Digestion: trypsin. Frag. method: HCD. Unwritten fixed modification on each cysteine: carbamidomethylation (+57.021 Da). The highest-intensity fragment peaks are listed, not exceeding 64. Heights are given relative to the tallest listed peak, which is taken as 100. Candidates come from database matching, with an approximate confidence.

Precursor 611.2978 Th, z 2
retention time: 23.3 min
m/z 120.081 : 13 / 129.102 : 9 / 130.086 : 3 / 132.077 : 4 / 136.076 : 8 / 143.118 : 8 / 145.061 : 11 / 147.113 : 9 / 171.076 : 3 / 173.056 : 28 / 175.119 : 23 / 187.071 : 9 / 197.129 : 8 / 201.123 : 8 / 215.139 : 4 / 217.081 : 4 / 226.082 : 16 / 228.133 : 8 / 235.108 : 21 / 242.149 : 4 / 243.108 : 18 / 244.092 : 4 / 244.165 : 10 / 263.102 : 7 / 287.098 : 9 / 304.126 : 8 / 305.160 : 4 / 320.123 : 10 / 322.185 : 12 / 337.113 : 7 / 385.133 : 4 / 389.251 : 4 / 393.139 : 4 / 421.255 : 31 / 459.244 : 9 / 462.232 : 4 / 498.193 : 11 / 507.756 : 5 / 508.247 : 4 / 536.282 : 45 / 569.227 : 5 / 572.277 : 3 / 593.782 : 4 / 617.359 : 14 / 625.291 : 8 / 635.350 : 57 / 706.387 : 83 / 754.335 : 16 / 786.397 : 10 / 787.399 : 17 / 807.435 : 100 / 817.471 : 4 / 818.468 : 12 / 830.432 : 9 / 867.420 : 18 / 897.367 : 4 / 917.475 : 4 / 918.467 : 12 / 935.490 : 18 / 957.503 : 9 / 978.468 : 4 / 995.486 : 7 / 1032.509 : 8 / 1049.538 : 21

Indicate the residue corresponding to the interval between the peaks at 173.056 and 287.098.
Observed 114.042, residue mass 114.043, matched to asparagine (N).

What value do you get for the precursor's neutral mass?
The neutral mass is 1220.581 Da, from (m/z − 1.00728) × 2.

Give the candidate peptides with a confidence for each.
(carb)-ENQTAVDVFR
ID confidence: very strong

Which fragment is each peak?
120.08 = Imm-F; 145.06 = a(1); 173.06 = b(1); 175.12 = y(1); 243.11 = internal NQ; 287.10 = b(2); 305.16 = y(2)-NH3; 322.19 = y(2); 421.26 = y(3); 459.24 = y(8)-H2O++; 498.19 = b(4)-H2O; 536.28 = y(4); 569.23 = b(5)-H2O; 635.35 = y(5); 706.39 = y(6); 807.44 = y(7); 917.48 = y(8)-H2O; 918.47 = y(8)-NH3; 935.49 = y(8); 1032.51 = y(9)-NH3; 1049.54 = y(9)

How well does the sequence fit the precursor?
The calculated value is m/z 611.2966, and the resulting error is +2.0 ppm.

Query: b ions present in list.
b1 and b2.

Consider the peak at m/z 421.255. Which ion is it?
The signal at m/z 421.255 corresponds to y(3), namely the last 3 residues (VFR), charge 1+.

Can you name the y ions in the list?
y1, y2, y3, y4, y5, y6, y7, y8 and y9.